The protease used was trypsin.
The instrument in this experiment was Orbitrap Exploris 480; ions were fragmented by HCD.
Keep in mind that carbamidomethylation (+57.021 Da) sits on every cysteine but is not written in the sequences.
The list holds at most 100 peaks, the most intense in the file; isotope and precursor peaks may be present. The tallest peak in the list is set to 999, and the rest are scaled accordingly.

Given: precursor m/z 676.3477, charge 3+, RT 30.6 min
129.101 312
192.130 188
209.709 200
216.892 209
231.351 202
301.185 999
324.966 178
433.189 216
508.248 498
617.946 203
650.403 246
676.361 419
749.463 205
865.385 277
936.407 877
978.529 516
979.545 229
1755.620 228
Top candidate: HGEAIGQGDALNDVVLHPGK
Assignment confidence: good, 90%
Mods: none; Molecular formula: C87H139N27O29; Share of listed intensity explained: 67%; Bonds covered: 7 of 19; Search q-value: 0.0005; Order not fixed by the main ion series: H1-I5, G6-D9, N12-D13, V15-H17, P18-K20
Annotated peaks:
301.185: y3
936.407: b10
978.529: y9
508.248: b5
129.101: y1-H2O
865.385: b9
650.403: y6
433.189: b9++
749.463: y7